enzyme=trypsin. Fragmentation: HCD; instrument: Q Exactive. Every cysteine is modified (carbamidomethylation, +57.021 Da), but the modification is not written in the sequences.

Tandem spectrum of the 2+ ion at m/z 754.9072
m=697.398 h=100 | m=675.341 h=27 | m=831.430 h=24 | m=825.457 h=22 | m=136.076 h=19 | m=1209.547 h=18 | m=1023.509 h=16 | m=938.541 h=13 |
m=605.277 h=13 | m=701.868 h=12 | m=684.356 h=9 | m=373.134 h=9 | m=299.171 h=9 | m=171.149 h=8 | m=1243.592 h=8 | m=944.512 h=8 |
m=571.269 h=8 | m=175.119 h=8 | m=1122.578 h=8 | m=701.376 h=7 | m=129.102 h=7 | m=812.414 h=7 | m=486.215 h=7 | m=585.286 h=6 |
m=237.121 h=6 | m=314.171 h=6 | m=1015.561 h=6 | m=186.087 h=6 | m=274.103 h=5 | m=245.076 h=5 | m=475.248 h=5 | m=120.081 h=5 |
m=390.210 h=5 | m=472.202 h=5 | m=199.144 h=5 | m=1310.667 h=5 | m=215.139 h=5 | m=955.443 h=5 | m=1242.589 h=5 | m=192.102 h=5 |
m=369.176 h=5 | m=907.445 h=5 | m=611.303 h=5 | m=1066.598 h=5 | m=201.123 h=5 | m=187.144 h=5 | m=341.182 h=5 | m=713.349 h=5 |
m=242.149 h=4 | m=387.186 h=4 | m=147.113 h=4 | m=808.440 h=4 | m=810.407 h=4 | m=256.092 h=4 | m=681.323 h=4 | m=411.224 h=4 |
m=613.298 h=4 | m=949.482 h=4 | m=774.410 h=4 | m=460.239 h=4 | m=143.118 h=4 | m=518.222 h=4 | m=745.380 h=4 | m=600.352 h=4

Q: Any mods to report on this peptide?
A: No, nothing to report.

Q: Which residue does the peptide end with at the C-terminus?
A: R, arginine.

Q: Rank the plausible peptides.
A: VVDEQLQPPLGTGR 99%

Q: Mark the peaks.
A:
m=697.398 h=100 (y7) | m=675.341 h=27 (n/a) | m=831.430 h=24 (n/a) | m=825.457 h=22 (y8) | m=136.076 h=19 (n/a) | m=1209.547 h=18 (n/a) | m=1023.509 h=16 (n/a) | m=938.541 h=13 (y9) |
m=605.277 h=13 (n/a) | m=701.868 h=12 (n/a) | m=684.356 h=9 (b6) | m=373.134 h=9 (internal DEQ) | m=299.171 h=9 (n/a) | m=171.149 h=8 (a2) | m=1243.592 h=8 (n/a) | m=944.512 h=8 (n/a) |
m=571.269 h=8 (b5) | m=175.119 h=8 (y1) | m=1122.578 h=8 (n/a) | m=701.376 h=7 (n/a) | m=129.102 h=7 (n/a) | m=812.414 h=7 (b7) | m=486.215 h=7 (n/a) | m=585.286 h=6 (n/a) |
m=237.121 h=6 (n/a) | m=314.171 h=6 (b3) | m=1015.561 h=6 (n/a) | m=186.087 h=6 (n/a) | m=274.103 h=5 (n/a) | m=245.076 h=5 (n/a) | m=475.248 h=5 (n/a) | m=120.081 h=5 (n/a) |
m=390.210 h=5 (y4) | m=472.202 h=5 (internal VDEQ) | m=199.144 h=5 (b2) | m=1310.667 h=5 (y12) | m=215.139 h=5 (n/a) | m=955.443 h=5 (n/a) | m=1242.589 h=5 (n/a) | m=192.102 h=5 (n/a) |
m=369.176 h=5 (n/a) | m=907.445 h=5 (n/a) | m=611.303 h=5 (n/a) | m=1066.598 h=5 (y10) | m=201.123 h=5 (n/a) | m=187.144 h=5 (n/a) | m=341.182 h=5 (n/a) | m=713.349 h=5 (n/a) |
m=242.149 h=4 (n/a) | m=387.186 h=4 (n/a) | m=147.113 h=4 (n/a) | m=808.440 h=4 (n/a) | m=810.407 h=4 (n/a) | m=256.092 h=4 (n/a) | m=681.323 h=4 (n/a) | m=411.224 h=4 (n/a) |
m=613.298 h=4 (n/a) | m=949.482 h=4 (n/a) | m=774.410 h=4 (n/a) | m=460.239 h=4 (n/a) | m=143.118 h=4 (n/a) | m=518.222 h=4 (n/a) | m=745.380 h=4 (n/a) | m=600.352 h=4 (y6)

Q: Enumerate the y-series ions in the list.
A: y1, y4, y6, y7, y8, y9, y10 and y12.

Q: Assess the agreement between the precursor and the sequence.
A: Theoretical m/z = 754.9070, thus error = +0.3 ppm.

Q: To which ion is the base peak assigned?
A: The peak at m/z 697.398 comes from y7, that is, the last 7 residues (PPLGTGR), charge 1+.

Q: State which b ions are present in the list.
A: b2, b3, b5, b6 and b7.